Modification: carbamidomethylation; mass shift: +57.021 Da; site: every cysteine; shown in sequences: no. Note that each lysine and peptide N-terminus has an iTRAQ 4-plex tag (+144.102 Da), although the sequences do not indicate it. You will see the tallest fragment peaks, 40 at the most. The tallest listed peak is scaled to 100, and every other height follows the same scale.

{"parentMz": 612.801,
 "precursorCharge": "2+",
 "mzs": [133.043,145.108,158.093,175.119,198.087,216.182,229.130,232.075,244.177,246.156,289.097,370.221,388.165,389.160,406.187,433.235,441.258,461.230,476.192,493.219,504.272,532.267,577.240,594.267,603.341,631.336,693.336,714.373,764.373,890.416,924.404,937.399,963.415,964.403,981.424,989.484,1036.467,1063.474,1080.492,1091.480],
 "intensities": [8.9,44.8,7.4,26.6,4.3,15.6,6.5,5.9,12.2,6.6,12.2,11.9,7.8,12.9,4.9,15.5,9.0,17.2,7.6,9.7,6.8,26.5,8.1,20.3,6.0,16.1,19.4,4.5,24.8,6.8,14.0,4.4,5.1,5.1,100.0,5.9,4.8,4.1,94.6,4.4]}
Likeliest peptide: VGCAVTSCAR
Confidence in the match: 99%
Mods: only the fixed ones; Calculated mass: 1223.5873 Da; Intensity explained: 76%; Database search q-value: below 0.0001; Species: Mus musculus; Order not fixed by the main ion series: none
Matched peaks: 175.119 (y1 +R), 246.156 (y2 +A), 406.187 (y3 +C), 493.219 (y4 +S), 594.267 (y5 +T), 693.336 (y6 +V), 764.373 (y7 +A), 924.404 (y8 +C), 981.424 (y9 +G), 244.177 (b1 +V), 461.230 (b3 +GC), 532.267 (b4 +A), 631.336 (b5 +V), 158.093 (y1-NH3), 229.130 (y2-NH3), 389.160 (y3-NH3), 476.192 (y4-NH3), 577.240 (y5-NH3), 963.415 (y9-H2O), 964.403 (y9-NH3), 714.373 (b6-H2O), 216.182 (a1), 433.235 (a3), 504.272 (a4), 603.341 (a5), 232.075 (CA internal), 289.097 (GCA internal), 388.165 (GCAV internal), 133.043 (immonium C(cam)), 145.108 (whole tag)

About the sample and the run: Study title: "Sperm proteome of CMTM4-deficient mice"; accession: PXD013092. Source organism: Mus musculus. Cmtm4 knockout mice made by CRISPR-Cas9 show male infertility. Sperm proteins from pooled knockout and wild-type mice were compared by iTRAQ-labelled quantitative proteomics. Experimental condition: material: sperm; itraq mix: Cmtm4 knockout and wild type. Protein cleavage by trypsin. Instrument = Q Exactive.